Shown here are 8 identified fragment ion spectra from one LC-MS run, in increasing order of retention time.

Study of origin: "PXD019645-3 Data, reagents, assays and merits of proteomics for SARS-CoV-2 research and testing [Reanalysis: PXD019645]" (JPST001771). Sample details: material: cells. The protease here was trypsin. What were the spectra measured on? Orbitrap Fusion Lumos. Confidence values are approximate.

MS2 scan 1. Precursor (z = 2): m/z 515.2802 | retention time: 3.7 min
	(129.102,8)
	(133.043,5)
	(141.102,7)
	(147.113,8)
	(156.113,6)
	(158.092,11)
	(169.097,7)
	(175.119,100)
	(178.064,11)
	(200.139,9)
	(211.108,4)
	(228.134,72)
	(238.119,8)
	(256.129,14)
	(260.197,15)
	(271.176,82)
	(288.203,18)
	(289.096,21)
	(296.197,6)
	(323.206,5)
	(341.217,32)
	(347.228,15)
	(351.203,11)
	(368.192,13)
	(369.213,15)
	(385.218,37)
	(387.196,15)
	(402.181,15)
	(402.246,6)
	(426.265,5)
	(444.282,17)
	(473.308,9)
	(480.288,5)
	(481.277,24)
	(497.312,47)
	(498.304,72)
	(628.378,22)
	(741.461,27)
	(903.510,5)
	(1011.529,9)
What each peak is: 175.119 -> y1, 387.196 -> y3, 628.378 -> y5, 741.461 -> y6, 289.096 -> b2, 402.181 -> b3, 158.092 -> y1-17, 133.043 -> a1
Candidate: C[+57.0215]QLIKPDR
Certainty: 95%
Intensity explained: 27%
Bond coverage: 4 of 7

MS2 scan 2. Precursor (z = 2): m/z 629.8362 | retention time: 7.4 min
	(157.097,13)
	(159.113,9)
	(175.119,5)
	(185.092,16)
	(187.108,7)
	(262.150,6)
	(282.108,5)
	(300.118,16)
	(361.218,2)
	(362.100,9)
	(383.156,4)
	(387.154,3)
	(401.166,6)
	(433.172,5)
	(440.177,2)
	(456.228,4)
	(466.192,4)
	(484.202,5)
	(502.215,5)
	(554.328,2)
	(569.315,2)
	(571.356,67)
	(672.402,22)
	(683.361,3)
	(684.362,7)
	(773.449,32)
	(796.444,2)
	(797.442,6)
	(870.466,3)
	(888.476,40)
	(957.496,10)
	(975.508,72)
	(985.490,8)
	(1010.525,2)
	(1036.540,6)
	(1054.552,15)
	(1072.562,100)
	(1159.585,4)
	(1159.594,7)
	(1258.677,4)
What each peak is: 175.119 -> y1, 262.150 -> y2, 361.218 -> y3, 571.356 -> y5, 672.402 -> y6, 773.449 -> y7, 888.476 -> y8, 975.508 -> y9, 1072.562 -> y10, 1159.594 -> y11, 187.108 -> b2, 554.328 -> y5-17, 870.466 -> y8-18, 957.496 -> y9-18, 1054.552 -> y10-18, 159.113 -> a2, 157.097 -> SP-28 internal, 185.092 -> SP internal, 282.108 -> PSD-18 internal, 300.118 -> PSD internal, 401.166 -> PSDT internal, 502.215 -> PSDTT internal
Candidate: VSPSDTTPLVSR
Certainty: 99%
Intensity explained: 85%
Bond coverage: 10 of 11
Probably mixed in: MDDVINISGHR [z=2] - 362.100 -> b3, 456.228 -> y4, 569.315 -> y5, 683.361 -> y6, 796.444 -> y7

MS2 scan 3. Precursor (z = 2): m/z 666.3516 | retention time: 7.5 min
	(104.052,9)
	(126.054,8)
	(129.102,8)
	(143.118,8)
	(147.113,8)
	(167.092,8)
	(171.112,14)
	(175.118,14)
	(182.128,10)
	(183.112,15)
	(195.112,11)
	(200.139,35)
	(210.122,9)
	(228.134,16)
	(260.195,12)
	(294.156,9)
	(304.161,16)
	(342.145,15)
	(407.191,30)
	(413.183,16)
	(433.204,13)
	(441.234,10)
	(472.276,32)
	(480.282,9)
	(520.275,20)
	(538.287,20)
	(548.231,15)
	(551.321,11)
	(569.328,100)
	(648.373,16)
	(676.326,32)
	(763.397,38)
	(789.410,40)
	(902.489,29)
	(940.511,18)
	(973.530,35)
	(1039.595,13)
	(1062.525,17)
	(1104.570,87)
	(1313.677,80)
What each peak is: 175.118 -> y1, 304.161 -> y2, 433.204 -> y3, 548.231 -> y4, 676.326 -> y5, 789.410 -> y6, 902.489 -> y7, 973.530 -> y8, 1104.570 -> y9, 228.134 -> b2, 210.122 -> b2-18, 342.145 -> b3-17, 413.183 -> b4-17, 200.139 -> a2, 104.052 -> imm. M
Candidate: QVMALLKDEER
Certainty: 99%
Intensity explained: 42%
Bond coverage: 9 of 10

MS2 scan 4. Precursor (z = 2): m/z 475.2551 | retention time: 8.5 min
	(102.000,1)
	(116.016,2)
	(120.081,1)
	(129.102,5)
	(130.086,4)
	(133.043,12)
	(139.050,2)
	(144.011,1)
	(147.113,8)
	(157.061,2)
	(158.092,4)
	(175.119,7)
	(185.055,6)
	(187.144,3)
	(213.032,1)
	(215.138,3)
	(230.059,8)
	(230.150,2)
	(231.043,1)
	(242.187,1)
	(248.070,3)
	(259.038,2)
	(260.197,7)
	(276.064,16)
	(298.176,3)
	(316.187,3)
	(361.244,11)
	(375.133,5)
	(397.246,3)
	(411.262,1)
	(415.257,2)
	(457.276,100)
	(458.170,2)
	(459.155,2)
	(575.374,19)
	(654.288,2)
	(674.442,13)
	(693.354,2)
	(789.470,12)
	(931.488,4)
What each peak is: 147.113 -> y1, 260.197 -> y2, 361.244 -> y3, 575.374 -> y5, 674.442 -> y6, 789.470 -> y7, 276.064 -> b2, 375.133 -> b3, 129.102 -> y1-18, 130.086 -> y1-17, 242.187 -> y2-18, 458.170 -> b4-18, 133.043 -> a1, 248.070 -> a2, 298.176 -> TLT-18 internal, 316.187 -> TLT internal, 415.257 -> VTLT internal
Candidate: C[+57.0215]DVTLTLK
Certainty: 99%
Intensity explained: 44%
Bond coverage: 6 of 7

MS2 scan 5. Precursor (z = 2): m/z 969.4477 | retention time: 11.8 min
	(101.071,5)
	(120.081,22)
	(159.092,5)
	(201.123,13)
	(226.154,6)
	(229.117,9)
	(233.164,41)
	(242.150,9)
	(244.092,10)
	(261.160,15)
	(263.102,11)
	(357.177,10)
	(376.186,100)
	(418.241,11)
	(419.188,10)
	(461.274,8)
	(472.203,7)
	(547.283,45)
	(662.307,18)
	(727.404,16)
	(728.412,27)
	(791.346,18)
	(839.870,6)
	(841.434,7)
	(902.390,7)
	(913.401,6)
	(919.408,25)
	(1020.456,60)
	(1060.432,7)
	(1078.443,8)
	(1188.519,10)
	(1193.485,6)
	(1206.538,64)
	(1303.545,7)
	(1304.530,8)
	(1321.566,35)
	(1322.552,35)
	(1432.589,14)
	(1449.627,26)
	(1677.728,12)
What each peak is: 418.241 -> y3, 547.283 -> y4, 662.307 -> y5, 791.346 -> y6, 919.408 -> y7, 1020.456 -> y8, 1206.538 -> y9, 1321.566 -> y10, 1449.627 -> y11, 1677.728 -> y13, 261.160 -> b2, 376.186 -> b3, 902.390 -> y7-17, 1188.519 -> y9-18, 1303.545 -> y10-18, 1304.530 -> y10-17, 1432.589 -> y11-17, 233.164 -> a2, 201.123 -> DL-28 internal, 229.117 -> DL internal, 242.150 -> LQ internal, 244.092 -> QD internal, 263.102 -> FD internal, 357.177 -> DLQ internal, 472.203 -> DLQD internal, 101.071 -> imm. Q, 120.081 -> imm. F, 159.092 -> imm. W
Candidate: IFDLQDWTQEDERDK
Certainty: 99%
Intensity explained: 81%
Bond coverage: 11 of 14

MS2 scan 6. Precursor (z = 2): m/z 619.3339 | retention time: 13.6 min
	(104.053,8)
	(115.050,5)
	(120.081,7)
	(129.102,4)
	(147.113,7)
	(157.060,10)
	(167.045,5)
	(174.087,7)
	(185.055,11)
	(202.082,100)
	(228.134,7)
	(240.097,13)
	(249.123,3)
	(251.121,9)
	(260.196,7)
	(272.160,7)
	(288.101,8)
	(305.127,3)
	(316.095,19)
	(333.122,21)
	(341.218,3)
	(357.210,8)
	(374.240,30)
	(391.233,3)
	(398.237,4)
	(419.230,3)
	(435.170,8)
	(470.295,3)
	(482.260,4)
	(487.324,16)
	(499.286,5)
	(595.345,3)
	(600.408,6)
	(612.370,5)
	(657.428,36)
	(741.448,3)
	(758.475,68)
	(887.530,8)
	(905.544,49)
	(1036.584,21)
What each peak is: 147.113 -> y1, 260.196 -> y2, 374.240 -> y3, 487.324 -> y4, 600.408 -> y5, 657.428 -> y6, 758.475 -> y7, 905.544 -> y8, 1036.584 -> y9, 202.082 -> b2, 333.122 -> b3, 129.102 -> y1-18, 357.210 -> y3-17, 470.295 -> y4-17, 741.448 -> y7-17, 887.530 -> y8-18, 185.055 -> b2-17, 316.095 -> b3-17, 174.087 -> a2, 305.127 -> a3, 228.134 -> IN internal, 249.123 -> FT internal, 272.160 -> TGL internal, 341.218 -> LIN internal, 398.237 -> GLIN internal, 419.230 -> FTGL internal, 104.053 -> imm. M, 120.081 -> imm. F
Candidate: SNMFTGLINLK
Certainty: 99%
Intensity explained: 86%
Bond coverage: 9 of 10

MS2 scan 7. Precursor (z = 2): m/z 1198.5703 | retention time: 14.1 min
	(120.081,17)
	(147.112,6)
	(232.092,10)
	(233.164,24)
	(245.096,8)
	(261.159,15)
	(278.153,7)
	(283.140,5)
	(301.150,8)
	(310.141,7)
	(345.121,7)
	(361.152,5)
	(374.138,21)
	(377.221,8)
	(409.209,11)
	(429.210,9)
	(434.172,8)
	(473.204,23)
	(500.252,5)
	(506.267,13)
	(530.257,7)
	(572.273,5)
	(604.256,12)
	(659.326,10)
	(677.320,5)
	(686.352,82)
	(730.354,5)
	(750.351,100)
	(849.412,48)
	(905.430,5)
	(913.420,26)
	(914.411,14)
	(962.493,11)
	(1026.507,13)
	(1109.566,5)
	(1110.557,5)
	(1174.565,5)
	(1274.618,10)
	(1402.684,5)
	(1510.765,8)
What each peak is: 147.112 -> y1, 278.153 -> y2, 377.221 -> y3, 506.267 -> y4, 750.351 -> y6, 913.420 -> y7, 1026.507 -> y8, 1274.618 -> y10, 1402.684 -> y11, 261.159 -> b2, 686.352 -> y6-64, 1109.566 -> y9-64, 1510.765 -> y13-64, 905.430 -> b10-18, 233.164 -> a2, 232.092 -> SGS internal, 245.096 -> PM[+15.9949] internal, 283.140 -> TAQ-18 internal, 301.150 -> TAQ internal, 374.138 -> PM[+15.9949]E internal, 473.204 -> PM[+15.9949]EV internal, 120.081 -> imm. F
Candidate: FISGSMAGATAQTFIYPM[+15.9949]EVMK
Certainty: 90%
Intensity explained: 70%
Bond coverage: 10 of 21

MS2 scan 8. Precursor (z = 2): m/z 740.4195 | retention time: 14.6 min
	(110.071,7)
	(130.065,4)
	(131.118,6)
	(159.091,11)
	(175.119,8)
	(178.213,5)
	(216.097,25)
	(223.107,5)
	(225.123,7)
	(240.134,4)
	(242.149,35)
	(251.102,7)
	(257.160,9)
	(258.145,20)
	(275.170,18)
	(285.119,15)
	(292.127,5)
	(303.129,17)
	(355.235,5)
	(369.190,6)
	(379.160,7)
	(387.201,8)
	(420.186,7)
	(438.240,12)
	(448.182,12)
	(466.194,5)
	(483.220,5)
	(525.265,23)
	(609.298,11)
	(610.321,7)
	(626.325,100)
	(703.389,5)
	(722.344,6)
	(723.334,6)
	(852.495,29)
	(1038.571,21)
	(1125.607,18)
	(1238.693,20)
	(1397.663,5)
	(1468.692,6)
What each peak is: 175.119 -> y1, 626.325 -> y5, 852.495 -> y7, 1038.571 -> y8, 1125.607 -> y9, 1238.693 -> y10, 242.149 -> b2, 355.235 -> b3, 609.298 -> y5-17, 225.123 -> b2-17, 369.190 -> LSW-18 internal, 387.201 -> LSW internal, 159.091 -> imm. W
Candidate: IQLSWLLPPQER
Certainty: 99%
Intensity explained: 52%
Bond coverage: 6 of 11